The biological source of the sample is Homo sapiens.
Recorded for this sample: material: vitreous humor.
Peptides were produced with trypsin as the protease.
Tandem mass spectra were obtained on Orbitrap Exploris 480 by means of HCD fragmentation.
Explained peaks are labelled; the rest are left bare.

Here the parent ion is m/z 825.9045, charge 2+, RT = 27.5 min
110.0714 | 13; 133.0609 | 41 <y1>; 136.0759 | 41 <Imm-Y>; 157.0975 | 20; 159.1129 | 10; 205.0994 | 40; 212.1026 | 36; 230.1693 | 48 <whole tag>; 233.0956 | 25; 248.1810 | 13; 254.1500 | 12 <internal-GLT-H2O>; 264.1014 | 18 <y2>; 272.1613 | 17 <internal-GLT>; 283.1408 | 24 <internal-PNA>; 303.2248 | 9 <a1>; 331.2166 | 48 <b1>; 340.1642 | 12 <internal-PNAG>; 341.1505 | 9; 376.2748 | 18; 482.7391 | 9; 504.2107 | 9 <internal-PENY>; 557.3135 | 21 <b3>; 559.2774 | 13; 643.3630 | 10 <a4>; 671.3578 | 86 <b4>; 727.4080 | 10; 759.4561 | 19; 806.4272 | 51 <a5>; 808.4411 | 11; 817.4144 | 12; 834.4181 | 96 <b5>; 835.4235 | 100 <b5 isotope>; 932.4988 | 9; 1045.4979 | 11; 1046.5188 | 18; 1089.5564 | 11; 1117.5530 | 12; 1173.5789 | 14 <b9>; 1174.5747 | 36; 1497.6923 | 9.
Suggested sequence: [TMT6plex]-TPENYPNAGLTMN
How sure: 0.99
Modified residues: a TMT 6/10/11-plex tag on the N-terminus | Intensity explained: 64% | Bonds covered: 7 of 12 | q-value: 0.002 | Observed mass: 1649.794 Da | Cleavage: one end was not made by the enzyme | Order not shown by the fragments: P2-E3, P6-G9, L10-T11